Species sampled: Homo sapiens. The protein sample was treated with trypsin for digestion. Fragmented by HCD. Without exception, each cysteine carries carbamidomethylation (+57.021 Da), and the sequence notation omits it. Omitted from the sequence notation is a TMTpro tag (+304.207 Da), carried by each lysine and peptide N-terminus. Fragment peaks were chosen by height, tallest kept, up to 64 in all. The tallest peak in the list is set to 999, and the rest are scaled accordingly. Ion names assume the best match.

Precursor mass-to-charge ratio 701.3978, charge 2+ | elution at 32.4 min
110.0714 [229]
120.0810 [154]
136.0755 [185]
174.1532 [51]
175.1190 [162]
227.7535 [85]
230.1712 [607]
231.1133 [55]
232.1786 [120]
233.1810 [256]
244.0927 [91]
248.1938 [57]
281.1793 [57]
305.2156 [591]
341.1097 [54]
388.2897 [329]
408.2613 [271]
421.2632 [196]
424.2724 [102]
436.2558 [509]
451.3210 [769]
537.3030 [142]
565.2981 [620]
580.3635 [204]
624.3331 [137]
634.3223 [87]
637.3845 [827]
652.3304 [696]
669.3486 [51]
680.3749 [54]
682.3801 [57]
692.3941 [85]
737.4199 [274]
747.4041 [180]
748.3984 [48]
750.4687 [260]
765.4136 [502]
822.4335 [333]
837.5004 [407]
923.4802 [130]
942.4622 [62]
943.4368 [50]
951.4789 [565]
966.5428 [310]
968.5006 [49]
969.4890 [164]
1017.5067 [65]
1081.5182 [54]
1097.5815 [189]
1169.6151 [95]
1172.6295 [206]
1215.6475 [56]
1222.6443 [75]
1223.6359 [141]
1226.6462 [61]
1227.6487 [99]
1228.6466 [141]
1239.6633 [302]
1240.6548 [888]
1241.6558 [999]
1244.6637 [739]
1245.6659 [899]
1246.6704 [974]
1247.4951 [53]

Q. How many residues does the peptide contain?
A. 7 amino acid residues.

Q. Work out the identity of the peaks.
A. cleaved tag 305.2156, a1 408.2613, b1 436.2558, y1 451.3210, a2 537.3030, b2 565.2981, y2 580.3635, a3 624.3331, b3-H2O 634.3223, y3 637.3845, b3 652.3304, prec-H2O++ 692.3941, a4 737.4199, b4-H2O 747.4041, y4 750.4687, b4 765.4136, b5 822.4335, y5 837.5004, a6 923.4802, b6 951.4789, y6 966.5428

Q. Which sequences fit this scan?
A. MESLGEK
Conf.: 0.99